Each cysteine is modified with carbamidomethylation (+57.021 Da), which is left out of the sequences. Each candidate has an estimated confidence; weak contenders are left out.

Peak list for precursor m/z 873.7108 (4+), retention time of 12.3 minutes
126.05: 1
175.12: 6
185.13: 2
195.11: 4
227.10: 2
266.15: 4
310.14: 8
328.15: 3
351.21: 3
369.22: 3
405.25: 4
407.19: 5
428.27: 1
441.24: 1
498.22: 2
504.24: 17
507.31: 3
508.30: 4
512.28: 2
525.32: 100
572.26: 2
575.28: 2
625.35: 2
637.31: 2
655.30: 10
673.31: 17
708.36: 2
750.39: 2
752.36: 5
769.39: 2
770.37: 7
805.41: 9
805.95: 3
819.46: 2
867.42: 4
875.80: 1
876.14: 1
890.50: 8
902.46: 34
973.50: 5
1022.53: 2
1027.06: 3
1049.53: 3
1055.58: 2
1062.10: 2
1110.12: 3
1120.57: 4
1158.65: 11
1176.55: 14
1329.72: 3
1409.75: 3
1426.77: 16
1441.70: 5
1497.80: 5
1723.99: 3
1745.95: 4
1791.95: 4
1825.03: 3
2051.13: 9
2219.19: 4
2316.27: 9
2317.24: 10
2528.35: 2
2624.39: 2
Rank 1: KQDAETPPPPDPPAPETLLAPPPLPSTPDPPRR - confident
Mods: none | Molecular formula: C157H247N41O49 | Precursor mass error: +1.3 ppm | Share of listed intensity explained: 74% | Order not shown by the fragments: K1-E5, P10-D11, P13-A14, P15-E16, P22-L24, P25-D29, P31-R32
Annotation: y1 = 175.12, int(LA) = 185.13, int(PP) = 195.11, int(PE) = 227.10, int(PPA) = 266.15, int(PPD) = 310.14, b6-H2O^2 = 328.15, int(PPR) = 351.21, int(PPPL) = 405.25, int(PPPD) = 407.19, y3 = 428.27, int(PSTPD) = 498.22, int(PPPPD) = 504.24, y4-H2O = 507.31, y4-NH3 = 508.30, y4 = 525.32, b5 = 572.26, int(PPDPPA) = 575.28, int(PETLLA) = 625.35, b12^2 = 637.31, b6-H2O = 655.30, b6 = 673.31, b7-H2O = 752.36, b7 = 770.37, y15^2 = 805.95, b8 = 867.42, y25^3 = 875.80, y9 = 1022.53, y21^2 = 1110.12, y22^2 = 1158.65, b11 = 1176.55, y12 = 1329.72, y13-NH3 = 1409.75, y13 = 1426.77, b14 = 1441.70, y14 = 1497.80, y16 = 1723.99, y17 = 1825.03, y19 = 2051.13, y21 = 2219.19, y22 = 2316.27, y24 = 2528.35

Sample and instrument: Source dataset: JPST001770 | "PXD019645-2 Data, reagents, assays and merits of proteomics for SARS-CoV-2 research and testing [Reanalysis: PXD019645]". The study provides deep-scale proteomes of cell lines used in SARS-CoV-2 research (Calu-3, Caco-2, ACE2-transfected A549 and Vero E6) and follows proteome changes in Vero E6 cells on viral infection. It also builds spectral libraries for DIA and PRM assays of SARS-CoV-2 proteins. Protease: trypsin. The mass spectrometer used for acquisition was Orbitrap Fusion Lumos.